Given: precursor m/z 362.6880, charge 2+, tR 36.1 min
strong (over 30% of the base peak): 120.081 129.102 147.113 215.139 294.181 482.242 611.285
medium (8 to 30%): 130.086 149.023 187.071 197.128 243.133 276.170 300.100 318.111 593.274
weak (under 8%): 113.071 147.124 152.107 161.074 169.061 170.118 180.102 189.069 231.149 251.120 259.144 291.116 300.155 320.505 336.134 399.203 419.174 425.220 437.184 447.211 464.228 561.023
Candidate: LEGMFK (prob. 0.99)
Modifications: none
Chemical formula: C33H53N7O9S
Calculated monoisotopic mass: 723.3625 Da
Precursor mass error: -1.5 ppm
Matched intensity: 90%
Observed mass: 723.361 Da
Order not shown by the fragments: none
Assignments: 147.113 = y1, 294.181 = y2, 425.220 = y3, 482.242 = y4, 611.285 = y5, 243.133 = b2, 300.155 = b3, 129.102 = y1-18, 130.086 = y1-17, 276.170 = y2-18, 464.228 = y4-18, 593.274 = y5-18, 215.139 = a2, 161.074 = int. GM-28, 169.061 = int. EG-18, 187.071 = int. EG, 189.069 = int. GM, 300.100 = int. EGM-18, 318.111 = int. EGM, 336.134 = int. GMF, 120.081 = imm F

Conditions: This one is from Homo sapiens. Protein digestion was performed with trypsin. Peptides were fragmented with HCD.